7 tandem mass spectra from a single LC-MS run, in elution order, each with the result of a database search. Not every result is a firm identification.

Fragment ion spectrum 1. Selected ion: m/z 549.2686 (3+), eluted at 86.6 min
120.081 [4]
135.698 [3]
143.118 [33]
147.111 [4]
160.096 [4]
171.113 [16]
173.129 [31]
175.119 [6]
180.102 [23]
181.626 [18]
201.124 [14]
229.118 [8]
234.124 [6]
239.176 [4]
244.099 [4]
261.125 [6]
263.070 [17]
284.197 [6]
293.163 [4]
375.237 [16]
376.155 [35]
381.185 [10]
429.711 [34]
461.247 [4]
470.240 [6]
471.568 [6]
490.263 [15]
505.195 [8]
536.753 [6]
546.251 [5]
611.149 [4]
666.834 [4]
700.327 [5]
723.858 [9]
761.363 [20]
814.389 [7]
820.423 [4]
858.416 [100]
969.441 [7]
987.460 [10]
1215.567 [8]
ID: AVLM[+15.9949]DLEPGT[-18.0106]MDSLR
Est. probability: 45%
Competing matches: AVLM[+15.9949]DLEPGT[-18.0106]MDSIR 45%; anything else 10%
Mass alone cannot separate the I and L versions.
Peak annotations, assuming the first: 858.416: y8, 376.155: internal LM[+15.9949]D, 429.711: y8²⁺, 143.118: a2, 173.129: internal SL-CO, 761.363: y7, 263.070: internal M[+15.9949]D, 171.113: b2, 375.237: y3, 490.263: y4, 201.124: internal SL, 987.460: y9, 381.185: y7²⁺, 229.118: internal DL, 1215.567: y11, 505.195: internal M[+15.9949]DLE, 969.441: y9-H2O, 175.119: y1, 261.125: internal LM[+15.9949], 284.197: b3

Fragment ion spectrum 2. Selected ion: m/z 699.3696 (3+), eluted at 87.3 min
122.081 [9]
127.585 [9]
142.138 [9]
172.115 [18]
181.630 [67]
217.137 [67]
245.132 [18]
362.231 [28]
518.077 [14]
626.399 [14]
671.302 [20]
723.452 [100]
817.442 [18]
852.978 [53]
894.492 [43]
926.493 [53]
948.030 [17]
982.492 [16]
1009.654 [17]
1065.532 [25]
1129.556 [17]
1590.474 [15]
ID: MIM[+15.9949]ATNRPDVLDPALLRPG
Est. probability: 90%
Peak annotations: 723.452: y7, 217.137: a2, 926.493: y17²⁺, 852.978: y16²⁺, 894.492: y17-CH4SO²⁺, 362.231: y7²⁺, 245.132: b2, 626.399: y6

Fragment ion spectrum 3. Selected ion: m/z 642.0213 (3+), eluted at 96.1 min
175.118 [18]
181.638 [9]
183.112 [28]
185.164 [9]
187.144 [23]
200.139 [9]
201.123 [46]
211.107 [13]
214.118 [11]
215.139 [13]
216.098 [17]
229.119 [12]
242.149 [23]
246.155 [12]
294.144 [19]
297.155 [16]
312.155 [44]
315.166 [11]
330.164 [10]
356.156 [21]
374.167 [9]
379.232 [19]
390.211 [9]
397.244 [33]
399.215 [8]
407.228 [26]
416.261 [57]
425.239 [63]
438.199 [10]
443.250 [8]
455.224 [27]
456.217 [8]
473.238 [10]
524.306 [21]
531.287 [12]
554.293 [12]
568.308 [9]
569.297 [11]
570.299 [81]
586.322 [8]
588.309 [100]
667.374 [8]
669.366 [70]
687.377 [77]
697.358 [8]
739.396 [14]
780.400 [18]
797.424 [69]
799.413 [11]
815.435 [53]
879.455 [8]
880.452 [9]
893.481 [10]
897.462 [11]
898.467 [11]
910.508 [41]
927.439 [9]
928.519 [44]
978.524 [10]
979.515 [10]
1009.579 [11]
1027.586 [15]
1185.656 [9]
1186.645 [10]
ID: unidentified

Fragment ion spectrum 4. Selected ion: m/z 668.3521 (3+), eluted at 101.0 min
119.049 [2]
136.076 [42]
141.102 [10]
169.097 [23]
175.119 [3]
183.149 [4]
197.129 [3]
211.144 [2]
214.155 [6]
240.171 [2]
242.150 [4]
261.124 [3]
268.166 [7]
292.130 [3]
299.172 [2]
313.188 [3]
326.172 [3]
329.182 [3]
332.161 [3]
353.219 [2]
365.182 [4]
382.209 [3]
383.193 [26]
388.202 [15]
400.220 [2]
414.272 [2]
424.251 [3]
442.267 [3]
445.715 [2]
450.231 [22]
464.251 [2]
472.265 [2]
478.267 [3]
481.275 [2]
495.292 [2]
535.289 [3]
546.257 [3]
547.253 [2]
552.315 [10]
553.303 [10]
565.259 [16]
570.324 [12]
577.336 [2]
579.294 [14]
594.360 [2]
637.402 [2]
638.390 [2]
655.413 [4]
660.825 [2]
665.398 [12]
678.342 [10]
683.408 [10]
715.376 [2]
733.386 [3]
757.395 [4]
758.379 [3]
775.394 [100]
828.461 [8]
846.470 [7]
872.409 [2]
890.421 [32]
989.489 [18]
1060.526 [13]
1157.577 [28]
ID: QISALGIYPAVDPLDSTSR
Est. probability: 75%
Competing matches: anything else 25%
Peak annotations: 775.394: y7, 136.076: imm Y, 890.421: y8, 1157.577: y11, 383.193: b4-NH3, 169.097: internal PA, 450.231: y4, 989.489: y9, 565.259: y5, 388.202: y7²⁺, 579.294: y11²⁺, 1060.526: y10, 570.324: b6, 665.398: b7-H2O, 141.102: internal PA-CO, 553.303: b6-NH3, 552.315: b6-H2O, 683.408: b7, 678.342: y6, 828.461: b8-H2O, 268.166: internal PAV, 846.470: b8, 214.155: a2, 242.150: b2, 183.149: internal PL-CO, 655.413: a7, 332.161: internal YPA, 175.119: y1, 326.172: internal DPL, 329.182: b3, 382.209: b4-H2O, 261.124: internal YP, 660.825: y12²⁺, 495.292: b5-H2O, 400.220: b4, 211.144: internal PL, 445.715: y8²⁺, 872.409: y8-H2O

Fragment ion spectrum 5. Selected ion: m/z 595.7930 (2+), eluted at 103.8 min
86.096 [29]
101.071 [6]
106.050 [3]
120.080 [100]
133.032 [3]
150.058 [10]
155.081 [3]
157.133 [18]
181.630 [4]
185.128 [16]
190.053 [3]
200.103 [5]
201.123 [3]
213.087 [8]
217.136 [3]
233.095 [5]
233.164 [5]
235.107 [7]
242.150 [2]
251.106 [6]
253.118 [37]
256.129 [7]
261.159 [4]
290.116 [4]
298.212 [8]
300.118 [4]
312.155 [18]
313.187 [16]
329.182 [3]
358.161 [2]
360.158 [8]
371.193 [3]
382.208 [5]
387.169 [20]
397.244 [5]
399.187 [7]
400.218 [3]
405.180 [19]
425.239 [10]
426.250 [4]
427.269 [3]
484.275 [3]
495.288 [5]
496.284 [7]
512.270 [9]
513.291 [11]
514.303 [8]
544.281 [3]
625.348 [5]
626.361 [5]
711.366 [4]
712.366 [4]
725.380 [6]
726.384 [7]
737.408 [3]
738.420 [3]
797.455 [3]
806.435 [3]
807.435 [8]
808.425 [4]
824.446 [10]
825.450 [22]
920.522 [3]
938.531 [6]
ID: AILMDLEPGTM
Est. probability: 99%
Peak annotations: 86.096: imm L/I, 387.169: y4-H2O, 405.180: y4, 157.133: a2, 185.128: b2, 150.058: y1, 298.212: b3, 360.158: internal LMD, 256.129: internal PGT, 251.106: y2, 233.095: y2-H2O, 290.116: y3-H2O, 544.281: b5, 358.161: internal DLE

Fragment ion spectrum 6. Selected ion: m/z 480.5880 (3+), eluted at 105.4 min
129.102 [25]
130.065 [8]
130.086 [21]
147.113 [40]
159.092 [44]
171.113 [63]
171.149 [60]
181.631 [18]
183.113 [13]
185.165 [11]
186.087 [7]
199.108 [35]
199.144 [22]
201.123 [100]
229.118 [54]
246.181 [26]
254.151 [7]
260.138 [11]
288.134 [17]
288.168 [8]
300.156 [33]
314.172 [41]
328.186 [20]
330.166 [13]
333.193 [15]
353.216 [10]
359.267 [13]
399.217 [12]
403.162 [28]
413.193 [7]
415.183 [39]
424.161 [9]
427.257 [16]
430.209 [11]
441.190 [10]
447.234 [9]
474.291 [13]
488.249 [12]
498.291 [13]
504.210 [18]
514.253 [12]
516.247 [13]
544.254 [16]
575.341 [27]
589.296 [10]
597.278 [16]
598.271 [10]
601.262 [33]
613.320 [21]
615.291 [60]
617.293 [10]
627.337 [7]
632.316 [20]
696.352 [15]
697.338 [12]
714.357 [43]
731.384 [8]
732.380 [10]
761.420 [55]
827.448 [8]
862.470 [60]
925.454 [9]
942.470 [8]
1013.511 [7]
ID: unidentified

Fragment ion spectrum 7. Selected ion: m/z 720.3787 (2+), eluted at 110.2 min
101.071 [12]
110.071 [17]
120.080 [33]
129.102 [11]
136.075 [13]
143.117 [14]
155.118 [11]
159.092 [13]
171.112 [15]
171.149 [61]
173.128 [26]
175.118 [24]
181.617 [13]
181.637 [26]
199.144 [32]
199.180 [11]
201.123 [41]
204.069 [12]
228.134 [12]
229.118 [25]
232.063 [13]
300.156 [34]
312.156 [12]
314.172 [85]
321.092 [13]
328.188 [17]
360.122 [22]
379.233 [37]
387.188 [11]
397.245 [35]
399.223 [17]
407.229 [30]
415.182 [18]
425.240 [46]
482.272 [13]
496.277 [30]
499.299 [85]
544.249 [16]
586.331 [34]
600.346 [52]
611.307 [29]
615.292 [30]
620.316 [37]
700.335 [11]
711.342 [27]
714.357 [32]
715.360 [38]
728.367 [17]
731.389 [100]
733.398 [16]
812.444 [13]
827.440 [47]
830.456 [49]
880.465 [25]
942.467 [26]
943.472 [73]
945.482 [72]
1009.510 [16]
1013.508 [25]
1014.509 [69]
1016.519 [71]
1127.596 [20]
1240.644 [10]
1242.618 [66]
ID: VVDLADIVAN[-17.0265]NWK
Est. probability: 35%
Competing matches: VVDLADIVANN[-17.0265]WK 35%; anything else 30%
Same sequence; the site is what is uncertain.
Peak annotations, assuming the first: 314.172: b3, 171.149: a2, 827.440: y7, 714.357: y6, 199.144: b2, 615.292: y5, 942.467: y8, 1013.508: y9, 544.249: y4, 159.092: imm W, 129.102: y1-H2O

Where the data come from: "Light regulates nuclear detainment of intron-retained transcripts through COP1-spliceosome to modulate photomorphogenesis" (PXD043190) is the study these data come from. The sample was obtained from Arabidopsis thaliana. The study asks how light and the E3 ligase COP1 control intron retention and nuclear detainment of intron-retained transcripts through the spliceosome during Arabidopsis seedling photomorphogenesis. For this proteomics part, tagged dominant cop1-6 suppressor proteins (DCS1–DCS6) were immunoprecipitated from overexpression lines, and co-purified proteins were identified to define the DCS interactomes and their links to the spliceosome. Conditions of this sample: genotype: DCS3 overexpression (HA tag); treatment: immunoprecipitation bait DCS3 (HA tag). enzyme=trypsin. Precursors were fragmented using HCD; instrument: Orbitrap Fusion.